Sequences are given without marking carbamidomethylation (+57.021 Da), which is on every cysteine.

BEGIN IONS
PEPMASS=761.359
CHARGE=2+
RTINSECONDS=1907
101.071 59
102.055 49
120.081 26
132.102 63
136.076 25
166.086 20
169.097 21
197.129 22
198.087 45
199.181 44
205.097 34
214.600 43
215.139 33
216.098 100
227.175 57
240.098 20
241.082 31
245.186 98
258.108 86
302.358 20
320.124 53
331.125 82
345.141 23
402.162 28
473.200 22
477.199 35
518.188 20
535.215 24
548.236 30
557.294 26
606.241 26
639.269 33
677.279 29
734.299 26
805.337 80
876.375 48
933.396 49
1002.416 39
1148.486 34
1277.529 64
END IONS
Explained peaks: [(216.098, "internal AGS"), (245.186, "y2"), (805.337, "b7"), (1277.529, "b12"), (132.102, "y1"), (101.071, "imm. Q"), (227.175, "y2-18"), (102.055, "imm. E"), (933.396, "b9"), (876.375, "b8"), (198.087, "internal AGS-18"), (1002.416, "b10-18"), (477.199, "internal PSYE"), (1148.486, "b11"), (548.236, "b5"), (677.279, "b6"), (402.162, "internal GSQE"), (734.299, "internal PSYEEQ"), (606.241, "internal PSYEE"), (136.076, "imm. Y"), (345.141, "internal SQE"), (169.097, "b2")]
Peptide call: APSYEEQAGSQELL (secure)
Calculated mass: 1520.6995 Da
Protein match: ATP synthase subunit beta (atpD, Q5ZRA1)
Location: 112-125
Taxon: Legionella pneumophila
Precursor neutral mass: 1520.703 Da
Peptide ends: one end was not made by the enzyme
Stretches of unproven order: A1-P2, S3-E5, S10-Q11

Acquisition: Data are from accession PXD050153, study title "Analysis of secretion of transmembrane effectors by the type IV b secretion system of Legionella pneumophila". Sample source (organism): Legionella pneumophila. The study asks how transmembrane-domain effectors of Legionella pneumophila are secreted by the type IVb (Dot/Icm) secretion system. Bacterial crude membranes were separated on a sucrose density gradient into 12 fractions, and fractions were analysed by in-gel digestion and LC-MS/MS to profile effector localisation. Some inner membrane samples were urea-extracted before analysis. The proteins had been digested by trypsin. For these measurements the instrument was Q Exactive and fragmentation was done by HCD.